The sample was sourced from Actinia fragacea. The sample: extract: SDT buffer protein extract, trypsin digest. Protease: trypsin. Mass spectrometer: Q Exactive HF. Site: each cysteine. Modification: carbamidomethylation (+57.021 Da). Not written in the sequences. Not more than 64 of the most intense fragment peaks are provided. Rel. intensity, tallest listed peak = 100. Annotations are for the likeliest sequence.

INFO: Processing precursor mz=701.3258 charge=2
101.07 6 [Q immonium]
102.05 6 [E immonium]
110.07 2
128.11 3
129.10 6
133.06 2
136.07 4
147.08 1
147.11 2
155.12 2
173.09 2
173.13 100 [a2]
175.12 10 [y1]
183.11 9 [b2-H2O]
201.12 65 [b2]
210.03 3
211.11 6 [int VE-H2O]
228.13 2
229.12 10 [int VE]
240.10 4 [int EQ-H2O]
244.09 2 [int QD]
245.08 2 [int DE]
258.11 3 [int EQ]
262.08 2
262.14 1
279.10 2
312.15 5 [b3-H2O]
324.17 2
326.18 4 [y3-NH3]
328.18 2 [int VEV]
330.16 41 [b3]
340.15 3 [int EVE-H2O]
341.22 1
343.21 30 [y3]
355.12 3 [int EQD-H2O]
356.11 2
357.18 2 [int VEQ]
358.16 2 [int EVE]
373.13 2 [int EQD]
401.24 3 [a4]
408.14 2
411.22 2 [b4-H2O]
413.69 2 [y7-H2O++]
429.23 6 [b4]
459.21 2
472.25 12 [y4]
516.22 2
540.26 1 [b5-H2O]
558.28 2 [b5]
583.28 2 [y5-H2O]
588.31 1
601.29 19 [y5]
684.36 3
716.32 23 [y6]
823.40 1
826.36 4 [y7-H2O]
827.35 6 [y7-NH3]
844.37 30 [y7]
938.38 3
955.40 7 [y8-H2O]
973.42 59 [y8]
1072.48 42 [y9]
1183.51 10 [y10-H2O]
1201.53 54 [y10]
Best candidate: TVEVEQDEEPAR
Probability: 0.99
PTMs: none; Elemental formula: C57H92N16O25; Calculated mass: 1400.6420 Da; Explained intensity: 92%; Bonds covered: 9 of 11; Protein match: Uncharacterized protein LOC116287130 isoform X1 (LOC116287130, A0A6P8HAV6); Position in protein: 836-847